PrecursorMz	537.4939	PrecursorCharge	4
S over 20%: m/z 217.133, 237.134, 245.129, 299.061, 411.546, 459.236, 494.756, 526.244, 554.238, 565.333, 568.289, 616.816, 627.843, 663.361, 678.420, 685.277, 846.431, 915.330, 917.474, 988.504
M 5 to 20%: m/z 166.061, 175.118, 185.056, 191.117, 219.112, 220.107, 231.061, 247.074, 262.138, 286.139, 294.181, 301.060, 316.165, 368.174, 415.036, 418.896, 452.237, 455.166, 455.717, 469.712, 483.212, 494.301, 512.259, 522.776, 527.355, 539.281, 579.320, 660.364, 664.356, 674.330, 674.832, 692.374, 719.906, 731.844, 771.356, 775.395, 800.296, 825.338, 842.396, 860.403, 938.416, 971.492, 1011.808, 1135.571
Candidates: {"VHMDAMDDPFAAADRELDK": "high"}
Precursor error: +0.3 ppm | Share of listed intensity explained: 60% | Cleavages seen: 13 of 18 | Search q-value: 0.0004 | From protein: Metallophosphatase domain protein (CCNA_03353, A0A0H3CEN8) | Species: Caulobacter vibrioides | Precursor neutral mass: 2145.946 Da | Residues whose order the peaks leave open: V1-H2, D4-A5, R15-L17, D18-K19
Marked peaks:
554.238,b5
616.816,y11^2+
568.289,y10^2+
494.756,y9^2+
411.546,y11^3+
237.134,b2
217.133,int(PF-28)
988.504,y9
915.330,b8
917.474,y8
685.277,b6
459.236,y8^2+
526.244,a5
846.431,y7
245.129,int(PF)
231.061,int(DD)
368.174,b3
731.844,y13^2+
262.138,y2
316.165,int(PFA)
1135.571,y10
674.832,y12^2+ 13C
674.330,y12^2+
660.364,y5
455.166,int(HMDA)
219.112,int(FA)
191.117,int(FA-28)
775.395,y6
247.074,int(MD)

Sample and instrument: Species of origin: Caulobacter vibrioides NA1000. Conditions of this sample: strain: NA1000; material: cells; genotype: wild type; time: exponential phase; medium: PYE; extract: SCX fraction, IMAC phosphopeptide enrichment. The protein sample was treated with trypsin for digestion. Instrument: Q Exactive (fragmentation by HCD).